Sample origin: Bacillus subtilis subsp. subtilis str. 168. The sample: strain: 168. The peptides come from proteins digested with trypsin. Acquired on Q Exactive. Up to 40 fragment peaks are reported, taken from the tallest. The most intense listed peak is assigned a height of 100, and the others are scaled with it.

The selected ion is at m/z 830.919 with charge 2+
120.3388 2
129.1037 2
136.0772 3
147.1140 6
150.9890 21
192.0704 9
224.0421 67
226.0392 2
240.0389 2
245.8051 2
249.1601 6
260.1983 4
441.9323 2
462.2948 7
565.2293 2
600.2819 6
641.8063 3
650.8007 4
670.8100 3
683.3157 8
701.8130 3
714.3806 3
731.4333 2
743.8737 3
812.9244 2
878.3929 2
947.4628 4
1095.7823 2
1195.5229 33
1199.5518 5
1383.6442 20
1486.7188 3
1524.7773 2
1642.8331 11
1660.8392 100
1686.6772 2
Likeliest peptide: YLNGERVDHDTTIK
Match confidence: fairly high, 90%
Modifications: none
Molecular formula: C71H113N21O25
Matched intensity: 47%
Bond coverage: 5 of 13
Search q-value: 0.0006
Protein: Serine-protein kinase RsbW (rsbW, P17904)
Organism: Bacillus subtilis
Labelled peaks:
y(1) +K	147.1140
y(2) +I	260.1983
y(4) +TT	462.2948
y(6) +HD	714.3806
b(8)	947.4628
b(10) +HD	1199.5518
b(10)^2+	600.2819
b(11)^2+ +T	650.8007
y(1)-H2O	129.1037
b(12)-H2O	1383.6442
a(2)	249.1601
precursor	1660.8392
imm(Y)	136.0772